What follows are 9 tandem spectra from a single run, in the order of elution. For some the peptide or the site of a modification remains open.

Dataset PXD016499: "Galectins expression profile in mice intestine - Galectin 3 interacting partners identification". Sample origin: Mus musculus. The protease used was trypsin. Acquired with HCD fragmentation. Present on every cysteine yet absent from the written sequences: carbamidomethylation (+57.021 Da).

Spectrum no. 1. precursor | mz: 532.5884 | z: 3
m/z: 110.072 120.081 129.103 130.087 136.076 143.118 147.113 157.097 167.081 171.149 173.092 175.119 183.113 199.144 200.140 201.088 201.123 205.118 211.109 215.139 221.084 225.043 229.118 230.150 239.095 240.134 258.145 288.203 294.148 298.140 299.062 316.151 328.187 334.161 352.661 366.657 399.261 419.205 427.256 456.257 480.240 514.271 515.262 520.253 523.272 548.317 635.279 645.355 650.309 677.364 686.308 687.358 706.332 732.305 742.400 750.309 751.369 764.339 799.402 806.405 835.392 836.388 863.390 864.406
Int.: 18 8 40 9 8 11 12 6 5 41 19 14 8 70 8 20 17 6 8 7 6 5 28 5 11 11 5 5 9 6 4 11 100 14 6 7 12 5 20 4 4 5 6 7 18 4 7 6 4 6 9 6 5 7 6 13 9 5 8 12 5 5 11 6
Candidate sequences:
1. [+42.0106]-AAHSEGHITAGLDM[+15.9949]K - very low
Labelled peaks: 147.113 [y1]; 294.148 [y2]; 650.309 [y6]; 751.369 [y7]; 706.332 [y13++]; 732.305 [b7]; 366.657 [b7++]; 129.103 [y1-H2O]; 130.087 [y1-NH3]; 230.150 [y2-CH4SO]; 167.081 [b2-H2O]; 157.097 [a2]; 110.072 [immonium H]

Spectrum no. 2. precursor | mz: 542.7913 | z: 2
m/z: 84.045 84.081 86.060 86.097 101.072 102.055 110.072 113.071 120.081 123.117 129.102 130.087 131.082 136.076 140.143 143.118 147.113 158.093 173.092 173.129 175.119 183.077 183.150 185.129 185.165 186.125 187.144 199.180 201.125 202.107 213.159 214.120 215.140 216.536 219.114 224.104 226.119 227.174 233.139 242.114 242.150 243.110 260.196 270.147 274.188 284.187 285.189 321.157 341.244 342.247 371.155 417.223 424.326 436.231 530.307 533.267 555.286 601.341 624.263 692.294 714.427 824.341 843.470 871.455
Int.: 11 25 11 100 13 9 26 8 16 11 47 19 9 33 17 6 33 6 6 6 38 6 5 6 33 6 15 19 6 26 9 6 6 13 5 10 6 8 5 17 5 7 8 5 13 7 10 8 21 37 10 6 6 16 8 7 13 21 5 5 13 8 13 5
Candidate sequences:
1. [+42.0106]-AQEIALQNR - high
Cleavages seen: 6 of 8
Labelled peaks: 175.119 [y1]; 417.223 [y3]; 530.307 [y4]; 601.341 [y5]; 714.427 [y6]; 843.470 [y7]; 242.114 [b2]; 371.155 [b3]; 555.286 [b5]; 158.093 [y1-NH3]; 224.104 [b2-H2O]; 86.060 [a1]; 214.120 [a2]; 84.045 [immonium E-H2O]; 86.097 [immonium L/I]; 101.072 [immonium Q]; 102.055 [immonium E]

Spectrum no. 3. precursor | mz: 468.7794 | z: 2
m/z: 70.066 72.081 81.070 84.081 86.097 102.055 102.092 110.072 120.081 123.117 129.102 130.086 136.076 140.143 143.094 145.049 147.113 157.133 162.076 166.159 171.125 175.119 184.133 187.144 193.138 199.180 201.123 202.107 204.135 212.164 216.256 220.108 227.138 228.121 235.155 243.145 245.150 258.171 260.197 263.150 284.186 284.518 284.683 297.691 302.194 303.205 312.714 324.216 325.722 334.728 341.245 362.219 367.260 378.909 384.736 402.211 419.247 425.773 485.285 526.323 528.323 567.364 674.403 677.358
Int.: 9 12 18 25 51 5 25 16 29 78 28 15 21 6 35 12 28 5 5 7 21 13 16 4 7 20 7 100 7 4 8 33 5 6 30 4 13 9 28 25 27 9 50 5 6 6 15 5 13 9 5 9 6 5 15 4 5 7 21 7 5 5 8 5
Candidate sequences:
1. [+26.0157]-VHVTVDLK - very low
Labelled peaks: 147.113 [y1]; 260.197 [y2]; 674.403 [y6]; 263.150 [b2]; 362.219 [b3]; 677.358 [b6]; 129.102 [y1-H2O]; 130.086 [y1-NH3]; 235.155 [a2]; 72.081 [immonium V]; 84.081 [immonium K-NH3]; 86.097 [immonium L/I]; 110.072 [immonium H]

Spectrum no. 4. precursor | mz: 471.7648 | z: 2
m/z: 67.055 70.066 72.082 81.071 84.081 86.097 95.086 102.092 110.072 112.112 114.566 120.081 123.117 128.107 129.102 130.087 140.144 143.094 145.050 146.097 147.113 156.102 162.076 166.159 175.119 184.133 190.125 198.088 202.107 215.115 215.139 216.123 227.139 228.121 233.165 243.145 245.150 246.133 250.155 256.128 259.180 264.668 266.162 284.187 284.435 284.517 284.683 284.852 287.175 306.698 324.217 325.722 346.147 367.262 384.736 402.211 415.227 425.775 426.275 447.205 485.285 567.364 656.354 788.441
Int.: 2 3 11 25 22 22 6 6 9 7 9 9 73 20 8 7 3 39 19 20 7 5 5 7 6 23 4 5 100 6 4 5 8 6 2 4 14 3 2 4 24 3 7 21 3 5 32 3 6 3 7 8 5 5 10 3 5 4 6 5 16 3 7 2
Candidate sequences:
1. [+26.0157]-IFCLVHK - low
Labelled peaks: 147.113 [y1]; 656.354 [y5]; 402.211 [y6++]; 287.175 [b2]; 447.205 [b3]; 129.102 [y1-H2O]; 130.087 [y1-NH3]; 266.162 [y2-H2O]; 112.112 [a1]; 259.180 [a2]; 72.082 [immonium V]; 84.081 [immonium K-NH3]; 86.097 [immonium L/I]; 110.072 [immonium H]; 120.081 [immonium F]

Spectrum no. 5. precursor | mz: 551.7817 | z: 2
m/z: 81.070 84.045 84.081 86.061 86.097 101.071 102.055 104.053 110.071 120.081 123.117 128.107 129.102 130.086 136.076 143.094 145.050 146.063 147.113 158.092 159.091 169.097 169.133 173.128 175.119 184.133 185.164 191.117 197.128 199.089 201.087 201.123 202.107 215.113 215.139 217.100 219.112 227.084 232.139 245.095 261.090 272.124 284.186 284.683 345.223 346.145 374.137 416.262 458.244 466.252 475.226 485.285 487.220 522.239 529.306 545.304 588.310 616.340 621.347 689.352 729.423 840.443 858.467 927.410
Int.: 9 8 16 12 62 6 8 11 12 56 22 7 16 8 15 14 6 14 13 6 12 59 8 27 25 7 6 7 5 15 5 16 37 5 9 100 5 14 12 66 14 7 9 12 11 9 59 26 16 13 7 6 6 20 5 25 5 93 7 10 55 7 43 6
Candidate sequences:
1. [+42.0106]-AMEIAEALGR - moderate
Labelled peaks: 175.119 [y1]; 232.139 [y2]; 345.223 [y3]; 416.262 [y4]; 545.304 [y5]; 616.340 [y6]; 729.423 [y7]; 858.467 [y8]; 245.095 [b2]; 374.137 [b3]; 487.220 [b4]; 158.092 [y1-NH3]; 215.113 [y2-NH3]; 227.084 [b2-H2O]; 86.061 [a1]; 217.100 [a2]; 346.145 [a3]; 201.087 [int. AE]; 261.090 [int. ME]; 272.124 [int. AEA]; 84.045 [immonium E-H2O]; 86.097 [immonium L/I]; 102.055 [immonium E]; 104.053 [immonium M]

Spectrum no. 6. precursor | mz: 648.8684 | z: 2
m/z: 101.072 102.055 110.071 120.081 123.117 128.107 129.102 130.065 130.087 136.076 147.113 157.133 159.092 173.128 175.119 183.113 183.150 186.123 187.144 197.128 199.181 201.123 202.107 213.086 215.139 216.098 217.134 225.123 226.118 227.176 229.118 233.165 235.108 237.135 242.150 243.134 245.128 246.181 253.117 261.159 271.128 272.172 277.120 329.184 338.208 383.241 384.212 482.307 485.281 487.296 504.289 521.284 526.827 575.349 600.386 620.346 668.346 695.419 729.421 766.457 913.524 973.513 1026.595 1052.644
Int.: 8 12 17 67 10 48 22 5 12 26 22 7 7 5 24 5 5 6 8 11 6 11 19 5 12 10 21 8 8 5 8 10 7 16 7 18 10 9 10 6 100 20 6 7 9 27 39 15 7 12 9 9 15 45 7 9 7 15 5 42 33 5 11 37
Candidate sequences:
1. [+42.0106]-LDLFANVVHVK - high
Cleavages seen: 8 of 10
Labelled peaks: 147.113 [y1]; 246.181 [y2]; 383.241 [y3]; 482.307 [y4]; 695.419 [y6]; 766.457 [y7]; 913.524 [y8]; 271.128 [b2]; 384.212 [b3]; 129.102 [y1-H2O]; 130.087 [y1-NH3]; 253.117 [b2-H2O]; 128.107 [a1]; 243.134 [a2]; 201.123 [int. DL-CO]; 229.118 [int. DL]; 233.165 [int. LF-CO]; 237.135 [int. VH]; 261.159 [int. LF]; 110.071 [immonium H]; 120.081 [immonium F]

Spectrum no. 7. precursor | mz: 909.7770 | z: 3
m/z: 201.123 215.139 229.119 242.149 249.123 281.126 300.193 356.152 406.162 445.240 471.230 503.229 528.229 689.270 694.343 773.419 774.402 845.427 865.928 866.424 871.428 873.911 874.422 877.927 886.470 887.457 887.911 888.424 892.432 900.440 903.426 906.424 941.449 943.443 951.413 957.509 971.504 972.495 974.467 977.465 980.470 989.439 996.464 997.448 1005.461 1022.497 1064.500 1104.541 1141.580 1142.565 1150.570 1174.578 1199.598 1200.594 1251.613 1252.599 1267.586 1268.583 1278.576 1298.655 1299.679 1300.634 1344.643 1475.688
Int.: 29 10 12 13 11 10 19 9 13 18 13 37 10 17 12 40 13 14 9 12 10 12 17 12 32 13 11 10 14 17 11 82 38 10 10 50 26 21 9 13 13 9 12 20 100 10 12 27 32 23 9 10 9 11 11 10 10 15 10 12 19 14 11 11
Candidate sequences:
1. DIMSIYKEPPP[+15.9949]GMFVVPDTVDMTK picked at isotope +1 - low
2. DIM[+15.9949]SIYKEPPPGMFVVPDTVDMTK picked at isotope +1 - low
3. DIMSIYKEPPPGM[+15.9949]FVVPDTVDMTK picked at isotope +1 - very low
Same sequence; the site is what is uncertain.
Labelled peaks (top candidate): 694.343 [y6]; 906.424 [y8]; 1104.541 [y10]; 1251.613 [y11]; 873.911 [y16++]; 229.119 [b2]; 980.470 [b8]; 1174.578 [b10]; 1344.643 [b12]; 1475.688 [b13]; 888.424 [y8-H2O]; 201.123 [a2]; 903.426 [precursor-H2O+++]; 528.229 [int. PDTVD]

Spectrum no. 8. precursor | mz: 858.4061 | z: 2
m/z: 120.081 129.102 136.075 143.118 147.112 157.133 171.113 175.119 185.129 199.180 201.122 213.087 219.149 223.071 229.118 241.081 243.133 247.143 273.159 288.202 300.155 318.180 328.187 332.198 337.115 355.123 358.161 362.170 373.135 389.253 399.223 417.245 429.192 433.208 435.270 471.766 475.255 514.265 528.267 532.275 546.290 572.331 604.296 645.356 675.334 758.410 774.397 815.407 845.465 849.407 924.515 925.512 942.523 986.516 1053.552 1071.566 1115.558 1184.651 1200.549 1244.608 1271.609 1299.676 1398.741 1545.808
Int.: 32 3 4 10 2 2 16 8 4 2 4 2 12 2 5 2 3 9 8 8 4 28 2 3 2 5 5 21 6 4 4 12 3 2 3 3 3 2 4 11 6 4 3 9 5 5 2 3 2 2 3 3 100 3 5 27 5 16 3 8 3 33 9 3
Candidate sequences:
1. [+42.0106]-ESNVEEEVWHFLR - moderate
Labelled peaks: 175.119 [y1]; 288.202 [y2]; 435.270 [y3]; 572.331 [y4]; 758.410 [y5]; 986.516 [y7]; 1115.558 [y8]; 1244.608 [y9]; 373.135 [b3]; 241.081 [b2-H2O]; 355.123 [b3-H2O]; 849.407 [precursor-H2O++]; 120.081 [immonium F]

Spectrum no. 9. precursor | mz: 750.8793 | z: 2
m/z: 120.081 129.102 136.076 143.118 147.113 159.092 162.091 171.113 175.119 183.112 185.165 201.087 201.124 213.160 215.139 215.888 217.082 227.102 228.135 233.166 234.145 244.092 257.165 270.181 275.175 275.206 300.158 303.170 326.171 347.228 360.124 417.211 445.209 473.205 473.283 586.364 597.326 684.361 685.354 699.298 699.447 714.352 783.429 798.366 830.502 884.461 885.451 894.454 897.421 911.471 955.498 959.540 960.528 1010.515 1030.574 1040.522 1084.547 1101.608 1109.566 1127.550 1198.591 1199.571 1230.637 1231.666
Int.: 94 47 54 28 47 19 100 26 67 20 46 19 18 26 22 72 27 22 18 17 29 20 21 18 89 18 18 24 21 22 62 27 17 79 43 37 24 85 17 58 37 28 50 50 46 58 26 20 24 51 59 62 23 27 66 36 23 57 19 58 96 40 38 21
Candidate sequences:
1. [+42.0106]-FINEAGLNYYVR - moderate
Labelled peaks: 175.119 [y1]; 714.352 [y5]; 884.461 [y7]; 955.498 [y8]; 1084.547 [y9]; 1198.591 [y10]; 303.170 [b2]; 417.211 [b3]; 257.165 [y2-NH3]; 162.091 [a1]; 275.175 [a2]; 120.081 [immonium F]; 136.076 [immonium Y]